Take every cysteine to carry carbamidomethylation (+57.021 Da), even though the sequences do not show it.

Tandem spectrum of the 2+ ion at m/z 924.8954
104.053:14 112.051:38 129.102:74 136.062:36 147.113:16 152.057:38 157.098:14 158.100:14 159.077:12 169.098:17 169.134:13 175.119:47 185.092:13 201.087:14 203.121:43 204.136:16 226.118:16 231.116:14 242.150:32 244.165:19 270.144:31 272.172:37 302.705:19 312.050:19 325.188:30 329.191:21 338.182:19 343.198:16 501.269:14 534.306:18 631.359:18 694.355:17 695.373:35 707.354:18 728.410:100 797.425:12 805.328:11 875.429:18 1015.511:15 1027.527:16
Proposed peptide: MVSTGTM[Oxidation]TES[Phospho]PPPVYR (prob. 0.95)
Modifications: oxidation on M7 and phosphorylation on S10 | Elemental formula: C75H122N19O29PS2 | Theoretical neutral mass: 1847.7835 Da | Precursor error: -3.9 ppm | Precursor neutral mass: 1847.776 Da
Fragment assignments: 104.053 -> Imm-M; 175.119 -> y1; 203.121 -> a2; 231.116 -> b2; 338.182 -> y2; 534.306 -> y4; 631.359 -> y5; 728.410 -> y6; 797.425 -> y7-H3PO4; 1027.527 -> y9-H3PO4

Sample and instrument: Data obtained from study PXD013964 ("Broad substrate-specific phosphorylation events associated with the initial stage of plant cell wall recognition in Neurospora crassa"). Source organism: Neurospora crassa. Recorded for this sample: strain: FGSC 2489; genotype: wild type; medium: Vogel's salts, pre-grown on 2% sucrose; treatment: cellobiose; dose: 0.5%; time: 2 minute; extract: IMAC phosphopeptide enrichment. These spectra were measured on Q Exactive.